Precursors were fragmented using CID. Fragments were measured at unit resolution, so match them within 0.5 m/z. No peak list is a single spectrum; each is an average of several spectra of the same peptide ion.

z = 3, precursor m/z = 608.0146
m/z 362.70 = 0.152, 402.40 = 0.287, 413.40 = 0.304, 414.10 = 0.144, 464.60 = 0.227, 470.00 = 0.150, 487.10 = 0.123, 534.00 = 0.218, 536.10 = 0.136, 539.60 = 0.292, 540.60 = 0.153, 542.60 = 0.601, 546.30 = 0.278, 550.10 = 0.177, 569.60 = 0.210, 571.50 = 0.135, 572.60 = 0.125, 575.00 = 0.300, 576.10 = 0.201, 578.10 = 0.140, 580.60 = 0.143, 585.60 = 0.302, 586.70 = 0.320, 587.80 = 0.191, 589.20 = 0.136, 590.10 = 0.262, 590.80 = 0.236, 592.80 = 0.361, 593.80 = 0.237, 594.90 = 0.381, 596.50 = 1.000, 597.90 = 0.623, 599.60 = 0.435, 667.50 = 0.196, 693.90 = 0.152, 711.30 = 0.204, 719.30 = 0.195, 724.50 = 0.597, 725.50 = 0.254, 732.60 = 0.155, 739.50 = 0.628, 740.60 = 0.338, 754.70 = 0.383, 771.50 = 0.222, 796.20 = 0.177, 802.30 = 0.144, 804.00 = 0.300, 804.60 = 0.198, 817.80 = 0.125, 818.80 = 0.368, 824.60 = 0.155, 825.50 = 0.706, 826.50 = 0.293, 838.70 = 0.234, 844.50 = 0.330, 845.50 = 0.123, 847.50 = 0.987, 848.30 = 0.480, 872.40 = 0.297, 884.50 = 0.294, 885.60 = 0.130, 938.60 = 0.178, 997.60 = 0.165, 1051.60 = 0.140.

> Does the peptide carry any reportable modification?
No modification to report.

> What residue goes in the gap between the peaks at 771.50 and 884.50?
Observed 113.00, residue mass 113.08, matched to leucine or isoleucine (L/I).

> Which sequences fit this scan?
#1 KSVAGQTVLITGAGHGIGR [99%]

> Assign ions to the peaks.
y(4): 402.40
y(5): 539.60
y(6): 596.50
y(7): 667.50
y(8): 724.50
y(9): 825.50
y(9)^2: 413.40
y(10): 938.60
y(10)^2: 470.00
y(11): 1051.60
y(15)^2: 719.30
y(16)^2: 754.70
y(17)^2: 804.00
y(18)^2: 847.50
b(6): 571.50
b(8): 771.50
b(9): 884.50
b(10): 997.60
b(11)^2: 550.10
b(15)^2: 711.30
b(16)^2: 739.50
b(17)^2: 796.20
b(18)^2: 824.60
y(8) 13C: 725.50
y(9) 13C: 826.50
b(9) 13C: 885.60

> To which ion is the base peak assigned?
m/z 596.50 is y(6): the last 6 residues (GHGIGR), charge 1+.

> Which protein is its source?
17-beta-hydroxysteroid dehydrogenase 13 (Hsd17b13, Q5M875), residues 32 to 50.